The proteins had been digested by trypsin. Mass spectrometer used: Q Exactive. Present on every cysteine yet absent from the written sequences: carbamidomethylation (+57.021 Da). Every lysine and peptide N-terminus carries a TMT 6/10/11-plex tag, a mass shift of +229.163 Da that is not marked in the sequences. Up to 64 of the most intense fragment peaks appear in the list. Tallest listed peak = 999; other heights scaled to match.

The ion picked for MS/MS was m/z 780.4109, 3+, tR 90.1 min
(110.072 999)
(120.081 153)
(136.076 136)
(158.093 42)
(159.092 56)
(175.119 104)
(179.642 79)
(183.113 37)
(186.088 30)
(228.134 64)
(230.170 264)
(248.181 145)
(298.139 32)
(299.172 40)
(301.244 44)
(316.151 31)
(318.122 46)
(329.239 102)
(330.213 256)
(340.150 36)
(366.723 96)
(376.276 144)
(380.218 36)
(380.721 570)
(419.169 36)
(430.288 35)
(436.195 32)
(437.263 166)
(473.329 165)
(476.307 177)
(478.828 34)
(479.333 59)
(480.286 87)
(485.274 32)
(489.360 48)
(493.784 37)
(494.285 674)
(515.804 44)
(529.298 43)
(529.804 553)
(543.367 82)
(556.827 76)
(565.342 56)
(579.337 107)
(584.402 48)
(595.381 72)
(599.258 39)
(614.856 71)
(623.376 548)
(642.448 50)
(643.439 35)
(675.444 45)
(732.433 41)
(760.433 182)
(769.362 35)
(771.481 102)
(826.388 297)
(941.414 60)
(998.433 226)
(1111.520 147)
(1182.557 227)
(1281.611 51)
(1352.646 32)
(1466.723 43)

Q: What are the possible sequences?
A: VFFHLNAVALGDGGLYTCR
Reliability: 99%

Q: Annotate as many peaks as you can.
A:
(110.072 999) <immonium H>
(120.081 153) <immonium F>
(136.076 136) <immonium Y>
(158.093 42) <y1-17>
(159.092 56) <?>
(175.119 104) <y1>
(179.642 79) <?>
(183.113 37) <?>
(186.088 30) <NA internal>
(228.134 64) <LN internal>
(230.170 264) <whole tag>
(248.181 145) <?>
(298.139 32) <?>
(299.172 40) <LNA internal>
(301.244 44) <a1>
(316.151 31) <?>
(318.122 46) <y2-17>
(329.239 102) <b1>
(330.213 256) <?>
(340.150 36) <?>
(366.723 96) <?>
(376.276 144) <?>
(380.218 36) <?>
(380.721 570) <b4(2+)>
(419.169 36) <y3-17>
(430.288 35) <?>
(436.195 32) <y3>
(437.263 166) <b5(2+)>
(473.329 165) <?>
(476.307 177) <b2>
(478.828 34) <?>
(479.333 59) <?>
(480.286 87) <?>
(485.274 32) <b6-18(2+)>
(489.360 48) <?>
(493.784 37) <?>
(494.285 674) <b6(2+)>
(515.804 44) <?>
(529.298 43) <?>
(529.804 553) <b7(2+)>
(543.367 82) <?>
(556.827 76) <?>
(565.342 56) <?>
(579.337 107) <b8(2+)>
(584.402 48) <?>
(595.381 72) <a3>
(599.258 39) <y4>
(614.856 71) <b9(2+)>
(623.376 548) <b3>
(642.448 50) <?>
(643.439 35) <?>
(675.444 45) <?>
(732.433 41) <?>
(760.433 182) <b4>
(769.362 35) <y6>
(771.481 102) <?>
(826.388 297) <y7>
(941.414 60) <y8>
(998.433 226) <y9>
(1111.520 147) <y10>
(1182.557 227) <y11>
(1281.611 51) <?>
(1352.646 32) <?>
(1466.723 43) <?>

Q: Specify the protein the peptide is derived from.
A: Ig-like domain-containing protein (A1BG, A0ABI8APP3), residues 266 to 284.